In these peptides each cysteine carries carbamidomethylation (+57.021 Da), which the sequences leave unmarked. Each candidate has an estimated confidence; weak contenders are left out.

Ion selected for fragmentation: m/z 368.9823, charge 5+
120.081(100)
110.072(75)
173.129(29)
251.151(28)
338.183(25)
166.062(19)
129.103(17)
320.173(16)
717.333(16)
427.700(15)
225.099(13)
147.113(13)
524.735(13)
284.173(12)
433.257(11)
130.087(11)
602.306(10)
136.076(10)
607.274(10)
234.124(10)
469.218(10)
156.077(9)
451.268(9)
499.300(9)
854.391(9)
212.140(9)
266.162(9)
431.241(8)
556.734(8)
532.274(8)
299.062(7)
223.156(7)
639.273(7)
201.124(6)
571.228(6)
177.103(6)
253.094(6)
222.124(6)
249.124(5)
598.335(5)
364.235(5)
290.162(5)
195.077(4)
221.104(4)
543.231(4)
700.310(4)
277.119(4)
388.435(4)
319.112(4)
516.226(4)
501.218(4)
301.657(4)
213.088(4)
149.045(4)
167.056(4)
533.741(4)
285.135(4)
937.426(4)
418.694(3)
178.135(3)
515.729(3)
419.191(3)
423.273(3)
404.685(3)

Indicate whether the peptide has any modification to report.
Yes, as follows: oxidation on M8.

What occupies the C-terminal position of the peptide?
Lysine, written K.

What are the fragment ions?
147.113 is y1 | 284.173 is y2 | 431.241 is y3 | 602.306 is y5 | 301.657 is y5^2 | 717.333 is y6 | 854.391 is y7 | 427.700 is y7^2 | 501.218 is y8^2 | 639.273 is y10^2 | 364.235 is b3 | 451.268 is b4 | 129.103 is y1-H2O | 130.087 is y1-NH3 | 266.162 is y2-H2O | 700.310 is y6-NH3 | 418.694 is y7-H2O^2 | 419.191 is y7-NH3^2 | 937.426 is y8-CH4SO | 469.218 is y8-CH4SO^2 | 556.734 is y9-H2O^2 | 607.274 is y10-CH4SO^2 | 433.257 is b4-H2O | 423.273 is a4 | 173.129 is internal SL-CO | 201.124 is internal SL | 223.156 is internal IH-CO | 225.099 is internal HS | 249.124 is internal FE-CO | 251.151 is internal IH | 253.094 is internal HD | 277.119 is internal FE | 285.135 is internal FH | 320.173 is internal IHS-H2O | 338.183 is internal IHS | 110.072 is imm(H) | 120.081 is imm(F)

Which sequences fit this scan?
IIHSLFEM[+15.9949]HDGNFHK
P(correct): 98%
Next best: none

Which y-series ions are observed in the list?
y1, y2, y3, y5, y6, y7, y8 and y10.

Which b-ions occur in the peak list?
b3 and b4.